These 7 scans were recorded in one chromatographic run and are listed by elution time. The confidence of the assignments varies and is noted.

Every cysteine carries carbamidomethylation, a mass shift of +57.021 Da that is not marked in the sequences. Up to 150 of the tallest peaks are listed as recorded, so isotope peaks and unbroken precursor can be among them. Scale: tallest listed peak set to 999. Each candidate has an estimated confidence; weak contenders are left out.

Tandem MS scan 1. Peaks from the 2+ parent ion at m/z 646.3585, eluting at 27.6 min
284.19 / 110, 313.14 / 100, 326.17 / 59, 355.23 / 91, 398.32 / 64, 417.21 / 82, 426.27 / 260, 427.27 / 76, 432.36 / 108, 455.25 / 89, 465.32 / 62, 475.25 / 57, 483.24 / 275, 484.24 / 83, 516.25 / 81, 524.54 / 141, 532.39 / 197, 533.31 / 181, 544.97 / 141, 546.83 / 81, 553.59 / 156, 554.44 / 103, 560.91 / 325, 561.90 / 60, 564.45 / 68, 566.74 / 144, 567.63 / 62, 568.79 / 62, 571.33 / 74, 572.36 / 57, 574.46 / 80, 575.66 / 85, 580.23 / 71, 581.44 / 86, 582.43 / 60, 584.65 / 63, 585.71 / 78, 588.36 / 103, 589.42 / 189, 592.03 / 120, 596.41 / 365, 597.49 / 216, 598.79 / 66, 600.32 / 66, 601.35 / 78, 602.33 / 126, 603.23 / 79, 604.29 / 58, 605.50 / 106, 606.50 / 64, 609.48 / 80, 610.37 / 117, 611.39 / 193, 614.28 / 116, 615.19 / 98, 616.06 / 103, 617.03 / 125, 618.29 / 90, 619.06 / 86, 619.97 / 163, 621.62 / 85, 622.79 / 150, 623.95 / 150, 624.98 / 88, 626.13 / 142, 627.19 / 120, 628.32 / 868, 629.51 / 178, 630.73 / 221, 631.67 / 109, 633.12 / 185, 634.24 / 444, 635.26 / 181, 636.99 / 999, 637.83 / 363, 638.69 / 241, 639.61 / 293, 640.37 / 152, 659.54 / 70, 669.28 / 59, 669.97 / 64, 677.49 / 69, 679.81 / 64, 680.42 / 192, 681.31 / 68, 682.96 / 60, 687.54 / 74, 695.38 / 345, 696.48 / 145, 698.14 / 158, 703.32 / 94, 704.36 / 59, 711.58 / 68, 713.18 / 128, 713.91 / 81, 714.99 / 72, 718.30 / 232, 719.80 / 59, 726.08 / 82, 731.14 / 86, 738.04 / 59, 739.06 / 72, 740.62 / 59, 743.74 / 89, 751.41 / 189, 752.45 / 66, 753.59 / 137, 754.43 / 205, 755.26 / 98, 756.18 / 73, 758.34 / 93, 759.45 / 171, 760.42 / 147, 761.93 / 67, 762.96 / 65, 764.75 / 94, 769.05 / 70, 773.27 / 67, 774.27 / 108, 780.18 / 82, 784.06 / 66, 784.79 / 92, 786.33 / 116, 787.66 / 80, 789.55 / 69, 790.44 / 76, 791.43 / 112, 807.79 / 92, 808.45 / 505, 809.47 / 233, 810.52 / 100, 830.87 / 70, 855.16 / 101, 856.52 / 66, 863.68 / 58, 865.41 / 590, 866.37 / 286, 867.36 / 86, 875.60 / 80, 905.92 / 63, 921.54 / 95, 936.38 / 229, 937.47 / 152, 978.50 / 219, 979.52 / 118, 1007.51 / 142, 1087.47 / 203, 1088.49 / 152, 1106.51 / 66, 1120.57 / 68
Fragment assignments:
417.21: y4
532.39: y5 +D
695.38: y6 +Y
808.45: y7 +L
865.41: y8 +G
936.38: y9 +A
1007.51: y10 +A
1120.57: y11 +L
560.91: y11^2+
284.19: b3 +AVL
355.23: b4 +A
426.27: b5 +A
483.24: b6 +G
596.41: b7 +L
759.45: b8 +Y
790.44: y7-H2O
791.43: y7-NH3
465.32: b6-H2O
856.52: b9-H2O
398.32: a5
636.99: precursor-H2O^2+
427.27: b5 isotope
484.24: b6 isotope
696.48: y6 isotope
809.47: y7 isotope
866.37: y8 isotope
937.47: y9 isotope
Suggested sequence: AVLAAGLYDNVGK isolated at M+1 (very strong)
Monoisotopic mass: 1289.6980 Da; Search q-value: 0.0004; Order taken from the database: A1-V2, N10-K13

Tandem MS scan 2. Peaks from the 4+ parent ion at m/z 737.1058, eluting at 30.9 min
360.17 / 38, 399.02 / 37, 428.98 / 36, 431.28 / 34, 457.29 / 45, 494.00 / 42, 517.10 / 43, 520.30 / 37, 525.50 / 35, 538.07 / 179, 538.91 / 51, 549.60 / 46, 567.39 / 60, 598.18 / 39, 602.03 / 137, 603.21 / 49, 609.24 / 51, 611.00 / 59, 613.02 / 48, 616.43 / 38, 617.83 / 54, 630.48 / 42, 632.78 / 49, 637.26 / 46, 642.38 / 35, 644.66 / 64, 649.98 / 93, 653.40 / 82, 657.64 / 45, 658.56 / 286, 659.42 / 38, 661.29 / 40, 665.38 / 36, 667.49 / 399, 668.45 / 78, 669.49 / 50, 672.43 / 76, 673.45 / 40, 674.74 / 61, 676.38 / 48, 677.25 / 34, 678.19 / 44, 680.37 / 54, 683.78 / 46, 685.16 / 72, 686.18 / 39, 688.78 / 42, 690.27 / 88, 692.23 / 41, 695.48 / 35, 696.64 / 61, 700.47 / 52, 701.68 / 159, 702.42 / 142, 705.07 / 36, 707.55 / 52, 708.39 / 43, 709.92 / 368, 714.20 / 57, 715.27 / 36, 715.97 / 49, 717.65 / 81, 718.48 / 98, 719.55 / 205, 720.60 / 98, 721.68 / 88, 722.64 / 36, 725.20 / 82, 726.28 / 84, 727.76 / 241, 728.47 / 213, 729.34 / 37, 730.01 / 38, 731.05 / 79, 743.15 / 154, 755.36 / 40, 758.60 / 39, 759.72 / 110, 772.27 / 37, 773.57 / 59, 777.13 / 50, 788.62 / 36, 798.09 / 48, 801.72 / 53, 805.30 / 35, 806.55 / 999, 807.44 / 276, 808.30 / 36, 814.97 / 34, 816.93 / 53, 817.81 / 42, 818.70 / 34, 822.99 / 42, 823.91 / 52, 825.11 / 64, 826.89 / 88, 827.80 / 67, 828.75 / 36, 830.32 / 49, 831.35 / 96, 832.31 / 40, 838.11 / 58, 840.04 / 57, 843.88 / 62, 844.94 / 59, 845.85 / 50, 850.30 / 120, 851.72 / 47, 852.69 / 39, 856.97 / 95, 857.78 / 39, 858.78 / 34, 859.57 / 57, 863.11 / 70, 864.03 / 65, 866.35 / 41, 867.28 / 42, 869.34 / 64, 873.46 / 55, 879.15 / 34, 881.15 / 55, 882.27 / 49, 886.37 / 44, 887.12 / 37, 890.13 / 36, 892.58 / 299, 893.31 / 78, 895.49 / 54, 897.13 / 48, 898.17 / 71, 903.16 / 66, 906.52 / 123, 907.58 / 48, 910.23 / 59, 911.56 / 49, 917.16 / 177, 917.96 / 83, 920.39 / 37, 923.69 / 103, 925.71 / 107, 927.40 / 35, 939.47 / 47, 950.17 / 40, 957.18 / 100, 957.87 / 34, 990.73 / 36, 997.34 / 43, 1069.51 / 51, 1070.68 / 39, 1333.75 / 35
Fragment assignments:
917.16: y7
806.55: y14^2+
906.52: y16^2+ +SL
957.18: y17^2+ +T
892.58: y24^3+
925.71: y25^3+ +V
702.42: b7
1333.75: b13
667.49: b13^2+
658.56: b13-H2O^2+
538.07: y14^3+ or y9^2+
917.96: y7 isotope
Suggested sequence: VAVPHTPGLCTSLPDPVKGTECSFSCK isolated at M+1 (very strong)
Monoisotopic mass: 2943.3929 Da; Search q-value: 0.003; Order taken from the database: V1-A2, P4-P7, G8-C10, S12-L13, P14-T20, E21-K27

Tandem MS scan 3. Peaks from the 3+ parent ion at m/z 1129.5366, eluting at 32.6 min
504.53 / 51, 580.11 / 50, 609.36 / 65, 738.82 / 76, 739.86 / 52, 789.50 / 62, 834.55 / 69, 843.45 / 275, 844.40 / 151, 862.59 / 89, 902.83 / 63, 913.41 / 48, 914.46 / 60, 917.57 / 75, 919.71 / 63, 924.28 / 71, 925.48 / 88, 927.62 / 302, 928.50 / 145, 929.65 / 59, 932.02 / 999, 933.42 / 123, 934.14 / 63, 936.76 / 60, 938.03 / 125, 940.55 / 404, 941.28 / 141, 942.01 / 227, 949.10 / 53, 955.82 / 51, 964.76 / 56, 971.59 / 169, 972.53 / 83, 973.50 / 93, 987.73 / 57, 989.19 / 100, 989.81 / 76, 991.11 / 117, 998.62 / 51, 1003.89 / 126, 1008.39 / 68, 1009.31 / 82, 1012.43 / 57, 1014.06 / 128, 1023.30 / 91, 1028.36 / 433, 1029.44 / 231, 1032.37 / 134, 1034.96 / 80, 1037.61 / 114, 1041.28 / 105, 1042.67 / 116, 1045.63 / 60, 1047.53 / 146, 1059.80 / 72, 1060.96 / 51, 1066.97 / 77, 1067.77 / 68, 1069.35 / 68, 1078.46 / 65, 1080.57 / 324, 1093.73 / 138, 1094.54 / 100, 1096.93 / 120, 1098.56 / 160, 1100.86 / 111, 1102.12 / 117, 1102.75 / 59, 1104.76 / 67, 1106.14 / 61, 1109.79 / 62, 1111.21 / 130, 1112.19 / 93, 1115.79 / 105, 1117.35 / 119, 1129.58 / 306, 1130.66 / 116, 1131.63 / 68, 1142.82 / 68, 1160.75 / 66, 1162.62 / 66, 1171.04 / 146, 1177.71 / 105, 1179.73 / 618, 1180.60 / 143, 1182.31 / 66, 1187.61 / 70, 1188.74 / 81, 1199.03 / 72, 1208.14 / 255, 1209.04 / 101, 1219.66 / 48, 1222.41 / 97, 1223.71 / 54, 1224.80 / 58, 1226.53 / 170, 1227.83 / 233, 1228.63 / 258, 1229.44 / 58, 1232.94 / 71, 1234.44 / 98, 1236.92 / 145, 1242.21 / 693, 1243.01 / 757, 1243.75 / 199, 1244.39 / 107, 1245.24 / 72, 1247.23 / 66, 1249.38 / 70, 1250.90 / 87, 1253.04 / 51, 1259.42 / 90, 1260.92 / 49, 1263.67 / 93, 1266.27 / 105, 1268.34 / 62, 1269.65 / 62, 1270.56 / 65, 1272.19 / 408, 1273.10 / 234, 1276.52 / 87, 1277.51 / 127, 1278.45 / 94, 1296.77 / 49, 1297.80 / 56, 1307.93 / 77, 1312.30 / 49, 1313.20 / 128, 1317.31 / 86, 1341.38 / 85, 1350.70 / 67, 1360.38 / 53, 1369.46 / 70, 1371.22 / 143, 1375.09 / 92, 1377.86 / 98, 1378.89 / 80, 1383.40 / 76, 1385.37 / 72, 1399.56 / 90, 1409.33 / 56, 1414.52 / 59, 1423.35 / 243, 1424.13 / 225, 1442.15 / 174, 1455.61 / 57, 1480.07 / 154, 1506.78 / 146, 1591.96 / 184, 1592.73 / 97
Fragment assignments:
843.45: y8
914.46: y9 +A
1028.36: y11 +GG
1226.53: y13 +VV
927.62: y19^2+
1177.71: y24^2+
1277.51: y26^2+ +VT
1313.20: y27^2+ +A
1423.35: y29^2+ +GY
1480.07: y30^2+ +L
1032.37: b9
1080.57: b20^2+
1179.73: b22^2+ +VV
1208.14: b23^2+ +G
1236.92: b24^2+ +G
1272.19: b25^2+ +A
1442.15: b28^2+ +PQD
1506.78: b29^2+ +E
1591.96: b31^2+ +GI
913.41: b8-H2O
971.59: y10 or y20^2+
844.40: y8 isotope
1029.44: y11 isotope
Suggested sequence: YTYLGYAVTAGHFSHTSSTDVVGGAPQDEGIGK isolated at M+1 (very strong)
Monoisotopic mass: 3384.5899 Da; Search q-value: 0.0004; Order taken from the database: Y1-Y3, G5-Y6, V8-T9, A10-S14, H15-D20, P26-D28, G30-I31, G32-K33

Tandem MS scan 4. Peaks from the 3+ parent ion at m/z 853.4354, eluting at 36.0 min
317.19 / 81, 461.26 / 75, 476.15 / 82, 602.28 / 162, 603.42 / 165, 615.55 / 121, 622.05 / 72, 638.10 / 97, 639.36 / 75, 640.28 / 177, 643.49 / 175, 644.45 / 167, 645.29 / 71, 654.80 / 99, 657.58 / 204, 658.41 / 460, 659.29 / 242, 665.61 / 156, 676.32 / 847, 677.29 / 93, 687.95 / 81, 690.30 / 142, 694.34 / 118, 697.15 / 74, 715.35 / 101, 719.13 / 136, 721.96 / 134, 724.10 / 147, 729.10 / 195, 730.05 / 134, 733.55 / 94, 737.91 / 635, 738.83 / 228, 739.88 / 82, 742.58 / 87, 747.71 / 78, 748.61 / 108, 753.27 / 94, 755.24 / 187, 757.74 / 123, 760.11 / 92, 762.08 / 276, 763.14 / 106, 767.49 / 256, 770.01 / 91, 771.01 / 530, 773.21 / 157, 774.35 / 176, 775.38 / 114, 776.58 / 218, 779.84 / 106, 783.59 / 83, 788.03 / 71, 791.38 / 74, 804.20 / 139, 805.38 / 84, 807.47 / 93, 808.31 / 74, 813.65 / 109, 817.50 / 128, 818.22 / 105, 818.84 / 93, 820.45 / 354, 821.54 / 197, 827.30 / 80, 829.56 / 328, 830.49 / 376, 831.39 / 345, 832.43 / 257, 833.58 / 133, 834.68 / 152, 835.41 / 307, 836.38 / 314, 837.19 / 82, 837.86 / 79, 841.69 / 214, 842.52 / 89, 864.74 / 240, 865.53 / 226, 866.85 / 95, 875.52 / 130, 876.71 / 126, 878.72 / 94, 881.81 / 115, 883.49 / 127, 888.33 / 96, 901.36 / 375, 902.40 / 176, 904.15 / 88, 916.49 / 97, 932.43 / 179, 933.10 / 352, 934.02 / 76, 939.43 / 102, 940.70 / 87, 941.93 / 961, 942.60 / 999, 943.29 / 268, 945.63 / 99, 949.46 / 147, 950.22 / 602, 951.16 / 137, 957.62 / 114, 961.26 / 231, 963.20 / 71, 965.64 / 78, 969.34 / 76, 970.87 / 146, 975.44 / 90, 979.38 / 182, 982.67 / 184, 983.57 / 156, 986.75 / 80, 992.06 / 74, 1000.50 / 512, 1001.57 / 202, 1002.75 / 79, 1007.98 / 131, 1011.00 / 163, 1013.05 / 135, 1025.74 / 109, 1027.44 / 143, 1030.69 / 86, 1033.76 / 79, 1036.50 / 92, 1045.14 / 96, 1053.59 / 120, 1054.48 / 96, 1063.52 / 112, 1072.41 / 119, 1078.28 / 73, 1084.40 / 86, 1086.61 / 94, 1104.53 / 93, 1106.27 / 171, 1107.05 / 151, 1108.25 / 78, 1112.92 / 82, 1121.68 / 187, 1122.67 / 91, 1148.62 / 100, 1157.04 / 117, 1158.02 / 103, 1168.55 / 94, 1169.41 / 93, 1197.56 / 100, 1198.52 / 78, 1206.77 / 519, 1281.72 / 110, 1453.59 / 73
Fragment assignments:
317.19: y3 +AVK
602.28: y6 +N(+0.98)GL
715.35: y7 +L
830.49: y8 +D
901.36: y9 +A
1000.50: y10 +V
694.34: y15^2+
836.38: y18^2+ +ANV
941.93: y20^2+ +PN
476.15: b5
676.32: b7 +TV
773.21: b8 +P
1072.41: b11 +NAN
658.41: b14^2+ +VSG
779.84: b17^2+ +GSV
829.56: b18^2+ +V
1036.50: b22^2+
1121.68: b24^2+ +GL
1206.77: b26^2+ +AV
771.01: b17-H2O^2+
820.45: b18-H2O^2+
1157.04: y24^2+ or b25^2+
677.29: b7 isotope
902.40: y9 isotope
1001.57: y10 isotope
Suggested sequence: GTSTETVPNANVSGGSVVADLN(+0.98)GLAVK (strong)
Monoisotopic mass: 2557.2871 Da; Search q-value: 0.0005; Order taken from the database: G1-E5, T6-V7, A10-N11, S13-G14, G15-V17, G23-L24, A25-V26

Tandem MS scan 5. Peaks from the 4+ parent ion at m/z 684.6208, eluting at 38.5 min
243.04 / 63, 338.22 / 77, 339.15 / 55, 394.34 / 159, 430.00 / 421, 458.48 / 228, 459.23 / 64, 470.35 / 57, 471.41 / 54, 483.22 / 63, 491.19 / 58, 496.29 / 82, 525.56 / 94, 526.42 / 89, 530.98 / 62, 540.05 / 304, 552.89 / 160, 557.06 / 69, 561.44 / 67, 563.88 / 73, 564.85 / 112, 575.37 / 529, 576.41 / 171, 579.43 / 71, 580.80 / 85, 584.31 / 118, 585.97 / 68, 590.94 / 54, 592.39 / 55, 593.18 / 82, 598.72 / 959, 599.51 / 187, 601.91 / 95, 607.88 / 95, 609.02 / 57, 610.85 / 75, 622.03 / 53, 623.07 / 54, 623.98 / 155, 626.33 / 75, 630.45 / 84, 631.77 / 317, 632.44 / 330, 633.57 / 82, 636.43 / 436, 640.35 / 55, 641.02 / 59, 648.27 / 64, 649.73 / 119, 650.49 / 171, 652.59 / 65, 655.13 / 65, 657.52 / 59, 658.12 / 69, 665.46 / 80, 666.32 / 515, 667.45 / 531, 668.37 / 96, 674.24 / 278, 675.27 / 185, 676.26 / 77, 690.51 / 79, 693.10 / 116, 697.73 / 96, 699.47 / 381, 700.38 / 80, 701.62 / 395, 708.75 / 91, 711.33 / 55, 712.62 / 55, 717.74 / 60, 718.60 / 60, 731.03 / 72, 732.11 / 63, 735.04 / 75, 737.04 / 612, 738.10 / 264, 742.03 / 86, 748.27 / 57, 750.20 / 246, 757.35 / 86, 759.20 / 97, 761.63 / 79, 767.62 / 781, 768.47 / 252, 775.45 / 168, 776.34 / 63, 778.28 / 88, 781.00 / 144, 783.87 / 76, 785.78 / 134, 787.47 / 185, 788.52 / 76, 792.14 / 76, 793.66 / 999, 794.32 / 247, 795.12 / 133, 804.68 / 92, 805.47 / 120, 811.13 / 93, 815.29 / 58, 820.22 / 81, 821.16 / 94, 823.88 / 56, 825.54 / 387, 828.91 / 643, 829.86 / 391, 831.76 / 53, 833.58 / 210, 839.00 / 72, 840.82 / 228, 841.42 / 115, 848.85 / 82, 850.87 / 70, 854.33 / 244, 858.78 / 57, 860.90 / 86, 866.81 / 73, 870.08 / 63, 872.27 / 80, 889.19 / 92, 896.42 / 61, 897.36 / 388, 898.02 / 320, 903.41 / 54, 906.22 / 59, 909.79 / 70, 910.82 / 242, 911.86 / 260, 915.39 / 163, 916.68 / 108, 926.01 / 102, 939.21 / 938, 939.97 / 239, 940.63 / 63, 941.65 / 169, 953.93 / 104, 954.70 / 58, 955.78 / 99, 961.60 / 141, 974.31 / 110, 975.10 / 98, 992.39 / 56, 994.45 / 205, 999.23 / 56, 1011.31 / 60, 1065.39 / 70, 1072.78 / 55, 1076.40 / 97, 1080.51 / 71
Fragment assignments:
584.31: y5
699.47: y6 +D
941.65: y8 +LE
701.62: y12^2+
737.04: y13^2+ +A
793.66: y14^2+ +L
828.91: y15^2+ +A
910.82: y16^2+ +Y
939.21: y17^2+ +G
787.47: b7
394.34: b7^2+
430.00: b8^2+ +A
458.48: b9^2+ +G
540.05: b10^2+ +Y
631.77: b12^2+ +AL
667.45: b13^2+ +A
833.58: b16^2+ +QM(+15.99)G
598.72: b17^3+ +K
636.43: b18^3+ +L
1076.40: b20^2+ +ED
825.54: b23^3+ +PLL
700.38: y6 isotope
788.52: b7 isotope
Suggested sequence: RPYSVAIAGYALAQM(+15.99)GKLEDPLLNK isolated at M+1 (very strong)
Monoisotopic mass: 2733.4524 Da; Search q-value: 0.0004; Order taken from the database: R1-I7, Q14-G16, P21-L23, N24-K25

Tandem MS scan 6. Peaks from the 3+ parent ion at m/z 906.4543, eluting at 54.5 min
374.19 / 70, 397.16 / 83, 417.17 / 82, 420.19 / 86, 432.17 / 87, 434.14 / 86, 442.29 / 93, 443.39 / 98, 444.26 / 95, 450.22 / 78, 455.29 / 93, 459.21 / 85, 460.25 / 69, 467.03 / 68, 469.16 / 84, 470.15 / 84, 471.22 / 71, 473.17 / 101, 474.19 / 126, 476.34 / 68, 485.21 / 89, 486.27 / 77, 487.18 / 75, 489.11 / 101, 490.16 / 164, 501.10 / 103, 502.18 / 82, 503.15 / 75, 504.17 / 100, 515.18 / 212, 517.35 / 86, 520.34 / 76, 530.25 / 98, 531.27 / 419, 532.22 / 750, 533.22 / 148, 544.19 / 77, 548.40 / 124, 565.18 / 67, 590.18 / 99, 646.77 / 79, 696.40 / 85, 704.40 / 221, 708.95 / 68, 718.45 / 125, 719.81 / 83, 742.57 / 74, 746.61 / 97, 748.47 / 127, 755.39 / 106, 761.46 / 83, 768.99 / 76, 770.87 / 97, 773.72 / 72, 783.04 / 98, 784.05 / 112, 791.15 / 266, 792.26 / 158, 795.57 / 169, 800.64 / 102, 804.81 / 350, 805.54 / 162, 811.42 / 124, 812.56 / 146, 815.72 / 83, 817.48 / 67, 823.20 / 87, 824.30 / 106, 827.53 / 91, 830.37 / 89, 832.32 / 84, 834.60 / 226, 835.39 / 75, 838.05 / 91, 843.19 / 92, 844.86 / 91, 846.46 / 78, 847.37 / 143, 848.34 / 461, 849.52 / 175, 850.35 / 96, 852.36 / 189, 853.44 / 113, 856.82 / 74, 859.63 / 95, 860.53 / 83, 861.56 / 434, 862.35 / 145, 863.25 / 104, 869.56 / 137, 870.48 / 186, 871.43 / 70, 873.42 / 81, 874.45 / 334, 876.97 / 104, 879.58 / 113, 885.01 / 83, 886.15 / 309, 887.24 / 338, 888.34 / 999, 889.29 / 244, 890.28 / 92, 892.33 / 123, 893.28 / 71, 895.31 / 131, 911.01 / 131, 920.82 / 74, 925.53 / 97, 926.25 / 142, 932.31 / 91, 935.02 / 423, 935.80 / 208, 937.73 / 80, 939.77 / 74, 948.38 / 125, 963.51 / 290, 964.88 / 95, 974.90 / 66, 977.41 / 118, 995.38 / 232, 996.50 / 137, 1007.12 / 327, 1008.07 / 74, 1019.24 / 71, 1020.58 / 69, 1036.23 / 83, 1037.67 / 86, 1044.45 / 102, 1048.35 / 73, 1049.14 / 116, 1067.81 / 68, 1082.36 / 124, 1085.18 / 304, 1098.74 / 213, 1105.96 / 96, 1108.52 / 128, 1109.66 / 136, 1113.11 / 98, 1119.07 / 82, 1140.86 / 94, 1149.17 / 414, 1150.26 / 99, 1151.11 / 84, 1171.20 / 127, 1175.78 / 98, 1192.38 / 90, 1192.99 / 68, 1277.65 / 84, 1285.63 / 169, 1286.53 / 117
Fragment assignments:
420.19: y3 +SWK
548.40: y4 +Q
704.40: y6 +GV
848.34: y8 +GS
995.38: y9 +F
1108.52: y10 +L
718.45: y13^2+ +DLV
873.42: y15^2+ +YF
755.39: b13^2+
804.81: b14^2+ +V
861.56: b15^2+ +L
935.02: b16^2+ +F
963.51: b17^2+ +G
1007.12: b18^2+ +S
1085.18: b20^2+ +GV
1149.17: b21^2+ +Q
1285.63: b23^2+ +SW
530.25: b5 or y4-H2O
849.52: y8 isotope
996.50: y9 isotope
Suggested sequence: ILGDMRP(+15.99)GDYFDLVLFGSGVQSWK isolated at M+1 (moderate) / ILGDM(+15.99)RPGDYFDLVLFGSGVQSWK isolated at M+1 (very weak)
These differ only in where the modification sits.

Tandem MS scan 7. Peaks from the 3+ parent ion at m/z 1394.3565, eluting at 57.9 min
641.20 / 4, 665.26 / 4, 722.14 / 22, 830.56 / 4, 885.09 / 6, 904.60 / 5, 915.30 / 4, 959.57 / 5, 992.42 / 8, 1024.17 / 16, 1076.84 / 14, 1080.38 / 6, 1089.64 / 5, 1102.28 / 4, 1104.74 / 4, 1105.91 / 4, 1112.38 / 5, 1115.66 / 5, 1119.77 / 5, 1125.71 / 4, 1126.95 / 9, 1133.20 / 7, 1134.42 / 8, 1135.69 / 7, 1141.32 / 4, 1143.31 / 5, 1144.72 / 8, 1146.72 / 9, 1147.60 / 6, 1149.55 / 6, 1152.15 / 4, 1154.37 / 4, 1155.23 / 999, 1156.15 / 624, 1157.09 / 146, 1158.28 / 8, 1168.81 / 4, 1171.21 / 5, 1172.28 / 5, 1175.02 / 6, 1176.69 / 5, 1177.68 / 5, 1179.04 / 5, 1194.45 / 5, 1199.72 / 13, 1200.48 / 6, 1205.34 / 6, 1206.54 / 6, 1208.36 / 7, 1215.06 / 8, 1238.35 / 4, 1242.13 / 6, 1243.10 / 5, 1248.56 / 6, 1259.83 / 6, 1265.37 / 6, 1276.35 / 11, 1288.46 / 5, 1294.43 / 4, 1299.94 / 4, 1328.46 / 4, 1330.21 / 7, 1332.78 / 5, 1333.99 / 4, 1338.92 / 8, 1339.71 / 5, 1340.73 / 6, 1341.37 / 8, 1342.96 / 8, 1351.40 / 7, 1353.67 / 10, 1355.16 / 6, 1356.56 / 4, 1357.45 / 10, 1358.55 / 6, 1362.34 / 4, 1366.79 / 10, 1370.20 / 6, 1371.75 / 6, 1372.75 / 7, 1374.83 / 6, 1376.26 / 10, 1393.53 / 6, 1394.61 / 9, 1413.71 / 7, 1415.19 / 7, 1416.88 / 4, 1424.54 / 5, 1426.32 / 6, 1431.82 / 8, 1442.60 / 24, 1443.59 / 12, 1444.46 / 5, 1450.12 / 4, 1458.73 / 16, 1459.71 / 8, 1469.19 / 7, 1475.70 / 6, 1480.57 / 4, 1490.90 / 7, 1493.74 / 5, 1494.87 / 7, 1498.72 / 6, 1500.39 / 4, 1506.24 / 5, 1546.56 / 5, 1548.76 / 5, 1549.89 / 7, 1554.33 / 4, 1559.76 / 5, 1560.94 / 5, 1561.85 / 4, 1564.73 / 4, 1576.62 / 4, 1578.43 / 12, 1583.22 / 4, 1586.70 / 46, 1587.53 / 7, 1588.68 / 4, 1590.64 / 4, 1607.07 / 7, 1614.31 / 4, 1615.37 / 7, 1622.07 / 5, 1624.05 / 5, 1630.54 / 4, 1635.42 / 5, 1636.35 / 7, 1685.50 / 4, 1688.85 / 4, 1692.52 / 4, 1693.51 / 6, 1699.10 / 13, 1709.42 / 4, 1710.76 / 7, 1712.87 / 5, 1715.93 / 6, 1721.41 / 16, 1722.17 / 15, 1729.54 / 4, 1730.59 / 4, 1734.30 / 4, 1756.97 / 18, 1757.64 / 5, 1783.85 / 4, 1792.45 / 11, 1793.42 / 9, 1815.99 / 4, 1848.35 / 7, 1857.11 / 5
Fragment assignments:
1442.60: y12
722.14: y12^2+
1586.70: y29^2+
1443.59: y12 isotope
Suggested sequence: QNLLQAAGNVGQASGELLQQIGESDTDPHFQDVLM(+15.99)QLAK isolated at M+1 (very weak) / QN(+0.98)LLQAAGNVGQASGELLQQIGESDTDPHFQDVLM(+15.99)QLAK (very weak)

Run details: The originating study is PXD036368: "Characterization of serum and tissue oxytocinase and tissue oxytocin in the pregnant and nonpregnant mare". Sample: Equus caballus. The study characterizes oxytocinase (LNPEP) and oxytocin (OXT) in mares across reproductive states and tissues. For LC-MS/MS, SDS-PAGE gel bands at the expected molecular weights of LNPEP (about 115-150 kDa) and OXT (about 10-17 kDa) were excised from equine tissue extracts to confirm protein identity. Tissue homogenized in RIPA buffer, SDS-PAGE, gel bands excised, in-gel trypsin digestion; nanoLC on PepMap C18 with a 60 min gradient, Orbitrap Fusion positive mode, DDA with CID ion-trap MS/MS. Digest: trypsin. The instrument used was Orbitrap Fusion. Fragment masses are of low resolution, good to about 0.5 m/z.